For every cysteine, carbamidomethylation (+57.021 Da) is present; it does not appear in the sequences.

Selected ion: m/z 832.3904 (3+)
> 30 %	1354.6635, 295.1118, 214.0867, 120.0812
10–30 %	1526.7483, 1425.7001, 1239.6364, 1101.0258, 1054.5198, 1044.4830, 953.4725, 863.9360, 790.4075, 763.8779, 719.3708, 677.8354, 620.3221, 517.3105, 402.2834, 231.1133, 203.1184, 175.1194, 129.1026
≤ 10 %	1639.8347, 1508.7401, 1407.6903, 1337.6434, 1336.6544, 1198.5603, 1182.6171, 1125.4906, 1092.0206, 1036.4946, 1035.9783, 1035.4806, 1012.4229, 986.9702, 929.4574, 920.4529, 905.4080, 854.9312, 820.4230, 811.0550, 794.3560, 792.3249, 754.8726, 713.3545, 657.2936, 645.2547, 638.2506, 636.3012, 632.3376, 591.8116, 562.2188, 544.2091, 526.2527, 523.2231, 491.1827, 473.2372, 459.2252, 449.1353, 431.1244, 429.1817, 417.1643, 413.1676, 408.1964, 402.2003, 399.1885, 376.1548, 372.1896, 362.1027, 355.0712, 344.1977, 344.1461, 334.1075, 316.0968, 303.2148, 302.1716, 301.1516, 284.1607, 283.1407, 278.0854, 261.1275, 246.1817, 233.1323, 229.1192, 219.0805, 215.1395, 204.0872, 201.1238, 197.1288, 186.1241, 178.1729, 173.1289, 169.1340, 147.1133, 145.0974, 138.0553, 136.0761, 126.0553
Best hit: FM[Oxidation]LDDMSITAN[Deamidated]GKTYASDDVKR, probability 99%
Modifications: oxidation on M2 and deamidation on N11
Error: +5.5 ppm
Share of listed intensity explained: 72%
Cleavages seen: 20 of 21
Annotated peaks:
295.1118 b2
120.0812 immonium F
1354.6635 y12
1054.5198 y9
1239.6364 y11
953.4725 y8
1526.7483 y14
790.4075 y7
1101.0258 y20^2+
1425.7001 y13
175.1194 y1
763.8779 y14^2+
402.2834 y3
517.3105 y4
231.1133 b2-CH4SO
677.8354 y12^2+
719.3708 y6
620.3221 y11^2+
863.9360 y16^2+
1044.4830 y19^2+
344.1461 int(LDD)
713.3545 y13^2+
986.9702 y18^2+
929.4574 y17^2+
820.4230 y15^2+
233.1323 int(M[Oxidation]L-CO)
1182.6171 y10
201.1238 int(SI)
449.1353 int(DDMS)
173.1289 int(SI-CO)
408.1964 b3
1092.0206 y20-H2O^2+
1337.6434 y12-NH3
186.1241 int(GK)
811.0550 prec-CH4SO^3+
638.2506 b5
334.1075 int(DMS)
754.8726 y14-H2O^2+
301.1516 int(N[Deamidated]GK)
1035.9783 y19-NH3^2+
1336.6544 y12-H2O
523.2231 b4
632.3376 y5
491.1827 int(M[Oxidation]LDD)
362.1027 int(DDM)
261.1275 int(M[Oxidation]L)
376.1548 int(M[Oxidation]LD)
136.0761 immonium Y
344.1977 b3-CH4SO
302.1716 int(SIT)
316.0968 int(DMS-H2O)
1508.7401 y14-H2O
854.9312 y16-H2O^2+
591.8116 y10^2+
219.0805 int(MS)
197.1288 int(IT-H2O)
1035.4806 y19-H2O^2+
284.1607 int(SIT-H2O)
417.1643 int(SDDV)
459.2252 b4-CH4SO
792.3249 b7-CH4SO
215.1395 int(IT)
372.1896 int(AN[Deamidated]GK)
1639.8347 y15
303.2148 y2
1407.6903 y13-H2O
920.4529 y17-H2O^2+
905.4080 b8-CH4SO
229.1192 int(LD)
402.2003 int(N[Deamidated]GKT)

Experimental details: Proteins were digested with trypsin. Precursors were fragmented using HCD; instrument: Orbitrap Fusion Lumos.